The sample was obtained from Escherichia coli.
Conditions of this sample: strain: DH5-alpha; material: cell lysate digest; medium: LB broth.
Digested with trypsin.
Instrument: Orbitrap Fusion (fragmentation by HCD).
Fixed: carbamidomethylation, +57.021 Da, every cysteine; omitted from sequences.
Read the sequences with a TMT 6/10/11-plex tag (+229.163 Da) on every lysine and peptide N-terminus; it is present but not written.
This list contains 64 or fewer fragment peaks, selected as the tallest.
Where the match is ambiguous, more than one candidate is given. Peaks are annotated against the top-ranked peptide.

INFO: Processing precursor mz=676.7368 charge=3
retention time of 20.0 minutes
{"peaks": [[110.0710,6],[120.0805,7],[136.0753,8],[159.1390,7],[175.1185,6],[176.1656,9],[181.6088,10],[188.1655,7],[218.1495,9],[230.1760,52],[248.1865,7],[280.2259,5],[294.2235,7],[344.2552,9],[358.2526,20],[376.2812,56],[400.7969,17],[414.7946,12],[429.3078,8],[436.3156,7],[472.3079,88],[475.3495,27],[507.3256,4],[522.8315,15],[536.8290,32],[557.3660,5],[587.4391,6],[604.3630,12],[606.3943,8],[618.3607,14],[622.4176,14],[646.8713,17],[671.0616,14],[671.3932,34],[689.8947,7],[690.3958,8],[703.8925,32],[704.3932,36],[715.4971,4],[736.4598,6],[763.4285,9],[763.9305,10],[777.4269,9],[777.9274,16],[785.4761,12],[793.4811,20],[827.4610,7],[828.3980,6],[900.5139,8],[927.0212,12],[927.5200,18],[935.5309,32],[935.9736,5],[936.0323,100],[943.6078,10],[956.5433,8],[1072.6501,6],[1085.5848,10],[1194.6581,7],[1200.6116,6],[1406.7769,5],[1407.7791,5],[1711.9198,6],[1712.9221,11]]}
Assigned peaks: 472.3079 = b4^2, 376.2812 = y1, 704.3932 = b8^2 iso1, 671.3932 = precursor-17^3 iso1, 703.8925 = b8^2, 536.8290 = b5^2, 475.3495 = y2, 793.4811 = y5, 358.2526 = b2^2, 646.8713 = b7^2, 777.9274 = b9^2 iso1, 671.0616 = precursor-17^3, 618.3607 = b6^2, 622.4176 = y3, 414.7946 = b3^2, 1085.5848 = y7, 943.6078 = b4, 777.4269 = b9^2, 136.0753 = imm(Y), 956.5433 = y6, 120.0805 = imm(F), 294.2235 = b1^2, 736.4598 = y4, 1072.6501 = b5, 1200.6116 = y8, 587.4391 = b1, 1407.7791 = b8 iso1, 1406.7769 = b8, 715.4971 = b2
Interpretation: KQIDEYGNFVK
Probability correct: 99%
PTMs: only the fixed ones
Formula: C85[13C]12H153N18[15N]3O25
Theoretical neutral mass: 2027.1660 Da
From protein: Aspartate--tRNA ligase (aspS, Q8XCI7)
Protein positions: 332-342
Species: Escherichia coli
Neutral mass: 2027.189 Da